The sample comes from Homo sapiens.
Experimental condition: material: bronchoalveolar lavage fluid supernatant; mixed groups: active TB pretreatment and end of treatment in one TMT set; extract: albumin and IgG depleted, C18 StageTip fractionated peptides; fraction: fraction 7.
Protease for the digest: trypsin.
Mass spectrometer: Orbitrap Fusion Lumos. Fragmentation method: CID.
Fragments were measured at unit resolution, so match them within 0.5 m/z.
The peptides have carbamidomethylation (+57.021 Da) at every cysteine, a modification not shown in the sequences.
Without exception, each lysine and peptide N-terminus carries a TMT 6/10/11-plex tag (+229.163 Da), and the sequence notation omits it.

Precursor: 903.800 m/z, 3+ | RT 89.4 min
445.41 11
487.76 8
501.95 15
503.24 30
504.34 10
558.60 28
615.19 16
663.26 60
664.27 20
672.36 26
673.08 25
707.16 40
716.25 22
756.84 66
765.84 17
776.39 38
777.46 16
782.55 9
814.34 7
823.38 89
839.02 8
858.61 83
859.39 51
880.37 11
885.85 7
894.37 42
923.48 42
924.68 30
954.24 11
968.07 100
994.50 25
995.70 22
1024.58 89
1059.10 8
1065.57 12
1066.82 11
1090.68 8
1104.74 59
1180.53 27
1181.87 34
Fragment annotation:
503.24 → y5
663.26 → y6
776.39 → y7
923.48 → y8
994.50 → y9
1065.57 → y10
1180.53 → y11
445.41 → b7^2+
501.95 → b8^2+
558.60 → b9^2+
615.19 → b10^2+
716.25 → b12^2+
765.84 → b13^2+
823.38 → b14^2+
858.61 → b15^2+
894.37 → b16^2+
672.36 → b11^2+ or y19^3+
504.34 → y5 M+1
664.27 → y6 M+1
777.46 → y7 M+1
Call: E[-18.0106]VGTPHGIILDSVDAAFICPGSSR
Probability: 0.65
Runners-up: EVGT[-18.0106]PHGIILDSVDAAFICPGSSR, 0.15
Same sequence; the site is what is uncertain.